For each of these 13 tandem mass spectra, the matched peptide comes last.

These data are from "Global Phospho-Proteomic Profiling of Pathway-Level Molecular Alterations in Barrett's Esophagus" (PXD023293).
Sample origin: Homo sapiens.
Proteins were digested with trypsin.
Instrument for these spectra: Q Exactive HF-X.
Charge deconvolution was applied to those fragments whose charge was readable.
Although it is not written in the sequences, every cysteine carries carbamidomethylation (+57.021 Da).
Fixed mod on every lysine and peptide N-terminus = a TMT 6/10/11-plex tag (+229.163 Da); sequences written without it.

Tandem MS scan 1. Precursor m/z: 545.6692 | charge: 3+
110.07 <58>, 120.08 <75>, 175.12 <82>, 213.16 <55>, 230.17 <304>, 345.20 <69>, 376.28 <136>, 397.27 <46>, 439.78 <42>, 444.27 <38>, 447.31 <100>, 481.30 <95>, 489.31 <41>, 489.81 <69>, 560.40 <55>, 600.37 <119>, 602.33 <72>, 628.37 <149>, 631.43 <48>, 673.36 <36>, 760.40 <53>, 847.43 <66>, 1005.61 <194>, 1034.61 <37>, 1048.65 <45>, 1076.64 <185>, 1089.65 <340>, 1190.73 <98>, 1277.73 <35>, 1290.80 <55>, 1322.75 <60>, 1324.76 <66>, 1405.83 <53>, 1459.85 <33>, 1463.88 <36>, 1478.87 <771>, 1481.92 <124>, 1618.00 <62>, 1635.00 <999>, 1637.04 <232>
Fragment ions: 230.17 = whole tag, 345.20 = b1+, 376.28 = y1+, 444.27 = b2+, 1290.80 = y7+, 1635.00 = parent+
Candidate: DVLSEKEK
Confidence in the match: fairly high
Modifications: only the fixed ones
Calculated mass: 1633.9859 Da

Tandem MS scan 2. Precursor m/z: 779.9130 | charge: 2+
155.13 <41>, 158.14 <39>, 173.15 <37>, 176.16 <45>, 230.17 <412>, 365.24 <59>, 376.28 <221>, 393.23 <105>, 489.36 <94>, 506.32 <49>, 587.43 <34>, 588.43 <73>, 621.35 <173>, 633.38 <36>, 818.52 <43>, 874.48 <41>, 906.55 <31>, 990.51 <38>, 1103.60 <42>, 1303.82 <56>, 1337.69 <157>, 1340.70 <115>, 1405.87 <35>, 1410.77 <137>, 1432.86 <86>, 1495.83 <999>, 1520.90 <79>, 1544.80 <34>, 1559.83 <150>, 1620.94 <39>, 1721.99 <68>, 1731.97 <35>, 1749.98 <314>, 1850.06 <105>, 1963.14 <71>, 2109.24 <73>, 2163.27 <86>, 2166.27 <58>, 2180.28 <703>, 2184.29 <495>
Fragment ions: 230.17 = whole tag, 365.24 = a1+, 376.28 = y1+, 393.23 = b1+, 506.32 = b2+, 621.35 = b3+, 633.38 = y3+, 874.48 = y6-CH4SO+, 990.51 = b7-CH4SO+
Candidate: YLDSAM[+15.9949]QEK
Confidence in the match: fairly high
Modifications: oxidation on M6
Calculated mass: 1557.8114 Da

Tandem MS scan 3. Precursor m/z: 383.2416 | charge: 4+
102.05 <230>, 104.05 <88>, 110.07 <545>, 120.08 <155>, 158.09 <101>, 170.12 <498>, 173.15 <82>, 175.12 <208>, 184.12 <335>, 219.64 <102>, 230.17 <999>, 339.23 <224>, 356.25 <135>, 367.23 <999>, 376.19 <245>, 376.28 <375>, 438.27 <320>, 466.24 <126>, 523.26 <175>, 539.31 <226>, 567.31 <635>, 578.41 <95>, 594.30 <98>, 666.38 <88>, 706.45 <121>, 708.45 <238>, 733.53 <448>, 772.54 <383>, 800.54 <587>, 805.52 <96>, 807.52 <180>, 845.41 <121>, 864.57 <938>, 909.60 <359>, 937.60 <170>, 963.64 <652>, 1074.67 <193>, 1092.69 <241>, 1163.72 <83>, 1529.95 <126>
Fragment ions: 102.05 = imm. E, 104.05 = imm. M, 110.07 = imm. H, 184.12 = b1++, 219.64 = b2++, 230.17 = whole tag, 339.23 = a1+, 367.23 = b1+, 376.28 = y1+, 438.27 = b2+, 539.31 = a3+, 567.31 = b3+, 666.38 = b4+, 733.53 = y2+, 864.57 = y3+, 963.64 = y4+, 1074.67 = y5-H2O+, 1092.69 = y5+, 1163.72 = y6+, 1529.95 = parent+
Candidate: HAEVMKK
Confidence in the match: high
Modifications: only the fixed ones
Calculated mass: 1528.9368 Da

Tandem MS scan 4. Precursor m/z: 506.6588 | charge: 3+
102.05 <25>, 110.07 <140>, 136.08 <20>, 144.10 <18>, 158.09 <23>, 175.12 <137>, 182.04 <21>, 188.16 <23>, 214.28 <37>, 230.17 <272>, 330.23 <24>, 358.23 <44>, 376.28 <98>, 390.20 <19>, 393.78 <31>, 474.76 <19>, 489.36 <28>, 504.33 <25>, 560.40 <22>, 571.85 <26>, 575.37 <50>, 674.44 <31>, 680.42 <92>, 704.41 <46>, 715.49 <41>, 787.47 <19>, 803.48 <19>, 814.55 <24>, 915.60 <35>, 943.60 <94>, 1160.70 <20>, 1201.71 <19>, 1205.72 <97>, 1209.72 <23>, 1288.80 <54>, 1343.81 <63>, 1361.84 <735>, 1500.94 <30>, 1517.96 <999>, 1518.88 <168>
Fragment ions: 102.05 = imm. E, 230.17 = whole tag, 330.23 = a1+, 358.23 = b1+, 376.28 = y1+, 504.33 = y2+, 571.85 = b6++, 575.37 = y3+, 704.41 = y4+, 715.49 = b2+, 803.48 = y5+, 814.55 = b3+, 915.60 = a4+, 943.60 = b4+, 1517.96 = parent+
Candidate: QKVEAQK
Confidence in the match: fairly high
Modifications: only the fixed ones
Calculated mass: 1516.9546 Da

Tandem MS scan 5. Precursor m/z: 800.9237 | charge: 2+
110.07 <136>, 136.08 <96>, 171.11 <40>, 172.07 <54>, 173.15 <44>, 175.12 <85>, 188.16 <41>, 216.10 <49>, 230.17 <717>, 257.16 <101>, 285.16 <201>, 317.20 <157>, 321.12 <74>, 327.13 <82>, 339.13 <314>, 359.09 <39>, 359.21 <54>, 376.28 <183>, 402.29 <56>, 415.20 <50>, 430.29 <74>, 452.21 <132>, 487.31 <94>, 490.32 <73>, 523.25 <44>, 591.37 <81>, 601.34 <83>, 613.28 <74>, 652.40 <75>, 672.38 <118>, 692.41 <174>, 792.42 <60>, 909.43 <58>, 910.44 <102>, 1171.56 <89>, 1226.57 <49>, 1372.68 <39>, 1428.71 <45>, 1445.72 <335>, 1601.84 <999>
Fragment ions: 230.17 = whole tag, 317.20 = b1+, 376.28 = y1+, 402.29 = a2+, 430.29 = b2+, 487.31 = b3+, 490.32 = y2+, 591.37 = y3+, 692.41 = y4+, 909.43 = b6+, 1171.56 = y8+
Candidate: SLGFCDTTNK
Confidence in the match: high
Modifications: only the fixed ones
Calculated mass: 1599.8332 Da

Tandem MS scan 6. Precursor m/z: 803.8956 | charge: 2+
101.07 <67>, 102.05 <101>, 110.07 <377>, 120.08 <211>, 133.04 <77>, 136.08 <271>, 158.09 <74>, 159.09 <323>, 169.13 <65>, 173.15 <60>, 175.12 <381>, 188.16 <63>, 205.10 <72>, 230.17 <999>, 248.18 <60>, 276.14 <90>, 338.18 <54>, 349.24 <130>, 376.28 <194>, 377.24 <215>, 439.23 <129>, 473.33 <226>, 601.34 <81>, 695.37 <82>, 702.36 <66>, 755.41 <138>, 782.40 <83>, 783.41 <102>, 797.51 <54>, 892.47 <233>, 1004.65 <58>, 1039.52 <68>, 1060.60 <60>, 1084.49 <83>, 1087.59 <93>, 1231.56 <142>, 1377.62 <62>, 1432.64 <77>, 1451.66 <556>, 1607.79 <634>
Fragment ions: 102.05 = imm. E, 120.08 = imm. F, 136.08 = imm. Y, 158.09 = y1-NH3+, 159.09 = imm. W, 175.12 = y1+, 230.17 = whole tag, 338.18 = y2+, 349.24 = a1+, 377.24 = b1+, 439.23 = y3+, 695.37 = b4+, 782.40 = b5+, 1039.52 = b7+
Candidate: FFGNSWAETYR
Confidence in the match: high
Modifications: only the fixed ones
Calculated mass: 1605.7779 Da

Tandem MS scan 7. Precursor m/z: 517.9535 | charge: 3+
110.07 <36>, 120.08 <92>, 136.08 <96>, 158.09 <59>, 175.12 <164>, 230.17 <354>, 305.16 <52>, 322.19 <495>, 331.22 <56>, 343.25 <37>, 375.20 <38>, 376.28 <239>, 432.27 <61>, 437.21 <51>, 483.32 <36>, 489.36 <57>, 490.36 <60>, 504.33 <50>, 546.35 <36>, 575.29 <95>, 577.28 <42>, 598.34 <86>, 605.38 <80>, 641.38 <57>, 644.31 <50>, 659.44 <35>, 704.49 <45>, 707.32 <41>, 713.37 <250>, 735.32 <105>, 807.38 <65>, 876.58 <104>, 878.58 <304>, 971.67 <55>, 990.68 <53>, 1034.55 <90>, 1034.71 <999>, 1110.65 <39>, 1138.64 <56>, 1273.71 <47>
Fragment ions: 230.17 = whole tag, 331.22 = a1+, 376.28 = y1+, 432.27 = a2+, 504.33 = y2+, 575.29 = b3+, 605.38 = y3+, 707.32 = a4+, 735.32 = b4+
Candidate: ETDCVLTQK
Confidence in the match: fairly high
Modifications: only the fixed ones
Calculated mass: 1550.8380 Da

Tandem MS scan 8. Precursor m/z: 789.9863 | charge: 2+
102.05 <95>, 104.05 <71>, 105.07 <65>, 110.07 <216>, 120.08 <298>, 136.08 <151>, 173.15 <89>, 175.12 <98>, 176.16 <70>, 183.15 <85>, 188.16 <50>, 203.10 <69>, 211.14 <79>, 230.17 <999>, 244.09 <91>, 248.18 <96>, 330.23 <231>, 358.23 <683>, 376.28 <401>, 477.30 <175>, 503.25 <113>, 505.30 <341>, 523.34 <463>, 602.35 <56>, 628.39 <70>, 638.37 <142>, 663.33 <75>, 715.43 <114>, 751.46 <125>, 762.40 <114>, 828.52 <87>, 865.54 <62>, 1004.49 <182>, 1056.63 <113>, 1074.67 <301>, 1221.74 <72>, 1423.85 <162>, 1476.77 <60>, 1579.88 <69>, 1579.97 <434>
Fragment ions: 120.08 = imm. F, 183.15 = int PI-CO, 211.14 = int PI, 230.17 = whole tag, 330.23 = a1+, 358.23 = b1+, 376.28 = y1+, 477.30 = a2+, 505.30 = b2+, 523.34 = y2+, 602.35 = b3+, 638.37 = y3+, 715.43 = b4+, 751.46 = y4+, 828.52 = b5+, 1056.63 = b7+, 1074.67 = y7+, 1221.74 = y8+
Candidate: QFPILLDFK
Confidence in the match: high
Modifications: only the fixed ones
Calculated mass: 1577.9587 Da

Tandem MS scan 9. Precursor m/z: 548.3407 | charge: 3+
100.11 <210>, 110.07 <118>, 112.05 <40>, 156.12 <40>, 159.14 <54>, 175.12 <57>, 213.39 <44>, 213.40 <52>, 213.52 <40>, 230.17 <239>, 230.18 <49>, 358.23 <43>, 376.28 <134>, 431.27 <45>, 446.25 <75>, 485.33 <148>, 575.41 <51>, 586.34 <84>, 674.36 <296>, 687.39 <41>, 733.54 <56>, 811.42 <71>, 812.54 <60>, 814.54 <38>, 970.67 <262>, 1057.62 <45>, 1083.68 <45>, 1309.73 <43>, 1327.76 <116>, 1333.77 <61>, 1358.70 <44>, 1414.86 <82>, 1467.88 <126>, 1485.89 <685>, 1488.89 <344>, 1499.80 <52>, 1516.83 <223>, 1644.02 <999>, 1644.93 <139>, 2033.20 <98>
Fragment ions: 110.07 = imm. H, 230.17 = whole tag, 376.28 = y1+, 446.25 = b2+, 485.33 = y4++, 674.36 = b4+, 733.54 = y2+, 811.42 = b5+
Candidate: SEIDHVKK
Confidence in the match: high
Modifications: only the fixed ones
Calculated mass: 1642.0022 Da

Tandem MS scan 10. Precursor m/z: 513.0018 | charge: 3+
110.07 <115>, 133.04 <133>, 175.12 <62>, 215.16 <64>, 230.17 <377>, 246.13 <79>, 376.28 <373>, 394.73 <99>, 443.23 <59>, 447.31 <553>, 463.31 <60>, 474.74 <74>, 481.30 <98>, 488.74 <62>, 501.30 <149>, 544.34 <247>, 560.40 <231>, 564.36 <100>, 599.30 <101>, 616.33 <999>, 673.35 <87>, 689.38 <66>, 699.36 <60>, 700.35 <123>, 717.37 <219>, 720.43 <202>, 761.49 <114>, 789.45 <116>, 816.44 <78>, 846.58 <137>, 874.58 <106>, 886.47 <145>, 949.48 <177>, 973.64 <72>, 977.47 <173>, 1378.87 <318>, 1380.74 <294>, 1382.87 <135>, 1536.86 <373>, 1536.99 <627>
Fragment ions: 230.17 = whole tag, 376.28 = y1+, 463.31 = y2+, 564.36 = y3+, 761.49 = b3+, 846.58 = a4+, 874.58 = b4+, 973.64 = b5+, 1536.99 = parent+
Candidate: KSSLVTSK
Confidence in the match: fairly high
Modifications: only the fixed ones
Calculated mass: 1535.9855 Da

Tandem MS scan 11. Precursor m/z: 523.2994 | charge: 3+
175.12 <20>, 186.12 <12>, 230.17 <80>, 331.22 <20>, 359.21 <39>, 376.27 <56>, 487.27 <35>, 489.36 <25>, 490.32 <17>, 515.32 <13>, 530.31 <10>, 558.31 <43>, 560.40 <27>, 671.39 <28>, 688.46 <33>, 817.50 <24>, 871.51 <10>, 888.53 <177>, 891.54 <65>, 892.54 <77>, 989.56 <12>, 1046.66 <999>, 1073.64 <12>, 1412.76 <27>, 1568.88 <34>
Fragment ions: 175.12 = y1+, 230.17 = whole tag, 331.22 = b1+, 989.56 = b5+
Candidate: TEDGKIYQR
Confidence in the match: fairly high
Modifications: only the fixed ones
Calculated mass: 1566.8772 Da

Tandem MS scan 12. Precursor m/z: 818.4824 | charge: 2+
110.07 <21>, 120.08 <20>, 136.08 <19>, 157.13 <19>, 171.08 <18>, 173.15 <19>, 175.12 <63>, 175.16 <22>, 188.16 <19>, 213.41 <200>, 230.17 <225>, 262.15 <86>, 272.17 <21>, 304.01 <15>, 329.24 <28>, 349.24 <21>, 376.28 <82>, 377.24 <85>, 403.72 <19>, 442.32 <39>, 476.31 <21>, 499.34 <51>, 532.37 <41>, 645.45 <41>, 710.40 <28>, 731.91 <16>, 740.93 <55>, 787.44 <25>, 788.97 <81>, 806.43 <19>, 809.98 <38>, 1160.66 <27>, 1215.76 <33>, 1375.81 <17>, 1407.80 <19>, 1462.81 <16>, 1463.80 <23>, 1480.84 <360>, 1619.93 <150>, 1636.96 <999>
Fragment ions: 120.08 = imm. F, 175.12 = y1+, 230.17 = whole tag, 262.15 = y2+, 349.24 = a1+, 377.24 = b1+, 476.31 = b2+, 1160.66 = y8+
Candidate: FVNQLKGESR
Confidence in the match: fairly high
Modifications: only the fixed ones
Calculated mass: 1634.9510 Da

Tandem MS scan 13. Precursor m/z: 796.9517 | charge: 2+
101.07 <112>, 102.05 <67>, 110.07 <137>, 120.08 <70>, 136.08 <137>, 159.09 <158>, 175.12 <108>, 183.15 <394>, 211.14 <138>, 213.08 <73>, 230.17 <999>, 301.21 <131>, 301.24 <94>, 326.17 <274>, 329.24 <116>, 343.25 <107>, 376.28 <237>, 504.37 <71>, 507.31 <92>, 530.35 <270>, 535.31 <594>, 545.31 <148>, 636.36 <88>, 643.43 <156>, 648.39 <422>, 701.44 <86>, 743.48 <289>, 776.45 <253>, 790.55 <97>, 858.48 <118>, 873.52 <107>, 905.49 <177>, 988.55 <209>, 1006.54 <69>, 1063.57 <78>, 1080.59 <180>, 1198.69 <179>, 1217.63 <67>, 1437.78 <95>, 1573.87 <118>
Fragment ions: 102.05 = imm. E, 230.17 = whole tag, 301.24 = a1+, 329.24 = b1+, 376.28 = y1+, 545.31 = b3+, 636.36 = y3+, 858.48 = b6+, 1217.63 = b9+
Candidate: VSELEAVMEK
Confidence in the match: fairly high
Modifications: only the fixed ones
Calculated mass: 1591.8897 Da